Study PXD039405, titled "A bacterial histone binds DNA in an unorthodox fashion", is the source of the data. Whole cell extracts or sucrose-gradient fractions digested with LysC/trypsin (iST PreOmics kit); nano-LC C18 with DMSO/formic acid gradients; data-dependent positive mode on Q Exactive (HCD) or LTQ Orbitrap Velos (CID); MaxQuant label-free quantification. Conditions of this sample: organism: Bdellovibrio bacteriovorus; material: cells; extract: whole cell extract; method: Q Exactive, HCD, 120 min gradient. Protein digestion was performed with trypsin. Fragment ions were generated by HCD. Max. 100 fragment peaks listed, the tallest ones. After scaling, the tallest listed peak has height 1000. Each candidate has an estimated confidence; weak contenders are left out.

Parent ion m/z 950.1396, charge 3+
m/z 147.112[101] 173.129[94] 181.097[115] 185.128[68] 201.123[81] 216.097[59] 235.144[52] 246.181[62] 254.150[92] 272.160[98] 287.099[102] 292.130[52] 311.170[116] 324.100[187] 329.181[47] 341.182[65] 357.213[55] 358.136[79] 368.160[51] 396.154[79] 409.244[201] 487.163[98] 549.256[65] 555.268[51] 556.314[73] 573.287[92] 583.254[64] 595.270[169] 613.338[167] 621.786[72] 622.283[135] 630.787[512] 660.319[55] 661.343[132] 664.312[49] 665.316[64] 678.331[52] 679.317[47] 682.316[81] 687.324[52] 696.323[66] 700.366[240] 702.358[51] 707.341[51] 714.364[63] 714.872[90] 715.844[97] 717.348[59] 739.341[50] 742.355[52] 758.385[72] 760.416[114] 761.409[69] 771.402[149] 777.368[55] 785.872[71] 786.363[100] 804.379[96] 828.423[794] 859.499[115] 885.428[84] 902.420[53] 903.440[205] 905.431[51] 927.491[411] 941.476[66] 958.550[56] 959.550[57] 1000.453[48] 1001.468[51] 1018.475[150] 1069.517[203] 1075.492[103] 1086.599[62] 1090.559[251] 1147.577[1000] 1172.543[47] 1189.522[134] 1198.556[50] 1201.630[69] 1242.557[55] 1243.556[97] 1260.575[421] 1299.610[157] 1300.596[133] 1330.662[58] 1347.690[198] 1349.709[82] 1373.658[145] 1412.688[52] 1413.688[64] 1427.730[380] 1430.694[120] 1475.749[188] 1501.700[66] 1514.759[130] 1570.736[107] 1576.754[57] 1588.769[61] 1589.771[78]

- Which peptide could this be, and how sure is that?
  KVETDSGSVDGNALGASIGYVGASGFYVK
Chance of being right: 0.99

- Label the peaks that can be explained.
  147.112 y1; 173.129 int. SI-CO; 185.128 int. AL; 201.123 int. SI; 216.097 int. GAS; 246.181 y2; 254.150 int. ASI-H2O; 272.160 int. ASI; 287.099 int. DGN; 292.130 int. SGF; 329.181 int. LGAS; 357.213 b3; 358.136 int. DGNA; 368.160 int. GFY; 409.244 y3; 556.314 y4; 573.287 b5; 595.270 b12++; 613.338 y5; 621.786 b13-H2O++; 622.283 b13-NH3++; 630.787 b13++; 660.319 b6; 678.331 b14-H2O++; 687.324 b14++; 700.366 y6; 715.844 b15++; 717.348 b7; 742.355 b16-H2O++; 771.402 y7; 785.872 b17-H2O++; 786.363 b8-H2O; 804.379 b8; 828.423 y8; 885.428 b9-H2O; 903.440 b9; 927.491 y9; 1000.453 b10-H2O; 1018.475 b10; 1075.492 b11; 1090.559 y10; 1147.577 y11; 1189.522 b12; 1242.557 b13-H2O; 1243.556 b13-NH3; 1260.575 b13; 1330.662 y13-NH3; 1347.690 y13; 1373.658 b14; 1475.749 y15; 1501.700 b16; 1570.736 b17-H2O
Another precursor seems to contribute: YC(cam)YITEPIYFSEGEK (2+), giving 324.100 b2; 487.163 b3; 696.323 y6; 1069.517 y9; 1198.556 y10; 1299.610 y11; 1412.688 y12